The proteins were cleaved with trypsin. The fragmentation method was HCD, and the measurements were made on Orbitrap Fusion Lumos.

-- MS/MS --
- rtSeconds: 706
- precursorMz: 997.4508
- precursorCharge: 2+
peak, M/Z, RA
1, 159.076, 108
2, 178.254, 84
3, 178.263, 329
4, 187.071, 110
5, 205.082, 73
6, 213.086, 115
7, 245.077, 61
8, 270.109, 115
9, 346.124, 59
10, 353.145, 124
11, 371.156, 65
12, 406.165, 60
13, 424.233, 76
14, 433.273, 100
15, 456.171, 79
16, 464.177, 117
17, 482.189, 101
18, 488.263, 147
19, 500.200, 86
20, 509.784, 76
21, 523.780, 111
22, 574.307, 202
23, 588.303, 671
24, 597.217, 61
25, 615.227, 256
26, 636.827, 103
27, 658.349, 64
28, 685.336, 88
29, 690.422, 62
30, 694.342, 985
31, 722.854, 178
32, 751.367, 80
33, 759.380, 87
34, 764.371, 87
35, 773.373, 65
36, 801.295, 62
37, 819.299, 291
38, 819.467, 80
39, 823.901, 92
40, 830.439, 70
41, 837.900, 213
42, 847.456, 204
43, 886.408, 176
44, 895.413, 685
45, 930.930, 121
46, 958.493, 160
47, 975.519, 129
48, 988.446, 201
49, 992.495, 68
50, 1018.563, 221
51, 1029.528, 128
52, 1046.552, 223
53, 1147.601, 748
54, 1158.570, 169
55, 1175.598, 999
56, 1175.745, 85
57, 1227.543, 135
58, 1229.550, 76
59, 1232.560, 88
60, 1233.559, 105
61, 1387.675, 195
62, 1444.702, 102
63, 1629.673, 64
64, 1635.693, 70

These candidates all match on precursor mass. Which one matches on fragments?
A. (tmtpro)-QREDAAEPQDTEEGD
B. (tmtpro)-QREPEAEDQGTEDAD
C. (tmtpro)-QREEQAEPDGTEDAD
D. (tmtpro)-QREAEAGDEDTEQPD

C; (tmtpro)-QREEQAEPDGTEDAD.

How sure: 99%
Assignments:
205.08 y2
819.30 y8
433.27 b1
847.46 b4
975.52 b5
1046.55 b6
1175.60 b7
588.30 b7(2+)
636.83 b8(2+)
1387.68 b9
694.34 b9(2+)
1444.70 b10
722.85 b10(2+)
773.37 b11(2+)
837.90 b12(2+)
895.41 b13(2+)
930.93 b14(2+)
187.07 y2-H2O
801.30 y8-H2O
830.44 b4-NH3
958.49 b5-NH3
1029.53 b6-NH3
1158.57 b7-NH3
685.34 b9-H2O(2+)
764.37 b11-H2O(2+)
886.41 b13-H2O(2+)
690.42 a3
819.47 a4
1018.56 a6
1147.60 a7
988.45 precursor-H2O(2+)
159.08 internal GT
213.09 internal PD
245.08 internal ED
270.11 internal PDG
346.12 internal TED
371.16 internal PDGT
500.20 internal PDGTE
615.23 internal PDGTED